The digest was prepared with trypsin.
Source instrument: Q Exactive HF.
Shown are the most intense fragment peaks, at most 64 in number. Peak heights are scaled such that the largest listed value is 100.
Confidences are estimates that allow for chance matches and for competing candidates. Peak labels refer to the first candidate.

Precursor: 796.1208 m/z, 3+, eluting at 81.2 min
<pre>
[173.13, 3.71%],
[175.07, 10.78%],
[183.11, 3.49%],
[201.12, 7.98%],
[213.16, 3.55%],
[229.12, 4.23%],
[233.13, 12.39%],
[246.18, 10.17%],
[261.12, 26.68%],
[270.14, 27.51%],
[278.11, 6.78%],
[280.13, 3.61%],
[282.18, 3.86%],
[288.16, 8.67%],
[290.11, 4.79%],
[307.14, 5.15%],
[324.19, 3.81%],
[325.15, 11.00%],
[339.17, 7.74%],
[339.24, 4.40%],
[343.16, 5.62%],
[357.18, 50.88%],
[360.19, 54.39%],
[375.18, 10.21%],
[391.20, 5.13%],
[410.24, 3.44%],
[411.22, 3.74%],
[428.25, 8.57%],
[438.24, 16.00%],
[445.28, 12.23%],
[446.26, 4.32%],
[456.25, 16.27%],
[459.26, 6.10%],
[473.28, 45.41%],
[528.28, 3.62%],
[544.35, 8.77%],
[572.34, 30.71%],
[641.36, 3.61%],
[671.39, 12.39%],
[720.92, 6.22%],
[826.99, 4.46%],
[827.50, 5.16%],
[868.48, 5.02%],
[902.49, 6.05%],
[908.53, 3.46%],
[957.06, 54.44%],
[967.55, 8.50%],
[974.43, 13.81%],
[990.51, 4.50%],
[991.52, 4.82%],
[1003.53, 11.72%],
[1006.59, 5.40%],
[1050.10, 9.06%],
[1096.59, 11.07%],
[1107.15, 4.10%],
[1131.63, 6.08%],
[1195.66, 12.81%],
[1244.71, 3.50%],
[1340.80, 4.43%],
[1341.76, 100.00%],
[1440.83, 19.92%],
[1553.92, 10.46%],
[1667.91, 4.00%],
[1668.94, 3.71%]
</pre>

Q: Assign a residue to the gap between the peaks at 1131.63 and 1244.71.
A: Difference 113.08, in line with leucine or isoleucine (L/I) (residue mass 113.08).

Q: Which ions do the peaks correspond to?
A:
246.18 → y2 +VK
902.49 → y8
1003.53 → y9 +T
1131.63 → y10 +K
1244.71 → y11 +L
1341.76 → y12 +P
671.39 → y12++
1440.83 → y13 +V
720.92 → y13++
1553.92 → y14 +I
826.99 → y15++ +V
908.53 → y16++ +Y
957.06 → y17++ +P
1050.10 → y19++ +SV
175.07 → b2 +SS
288.16 → b3 +L
270.14 → b3-H2O
357.18 → b4-H2O
456.25 → b5-H2O
173.13 → int(SL-CO)
183.11 → int(SL-H2O)
201.12 → int(SL)
213.16 → int(VI)
229.12 → int(EV)
233.13 → int(PY-CO)
261.12 → int(PY)
339.24 → int(PLK)
360.19 → int(VPY)
459.26 → int(VPYV)
473.28 → int(PYVI)
572.34 → int(PYVIV)
827.50 → y15++ isotope

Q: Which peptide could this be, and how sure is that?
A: SSLSVPYVIVPLKTGLQ(+0.98)EVEVK, 0.95

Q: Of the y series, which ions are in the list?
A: y2, y8, y9, y10, y11, y12, y13, y14, y15, y16, y17 and y19.

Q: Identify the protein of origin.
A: Complement C3 (C3, P01024), residues 892 to 913.

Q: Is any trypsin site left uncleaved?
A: Total missed: 1 (after K13).

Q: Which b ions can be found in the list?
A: b2 and b3.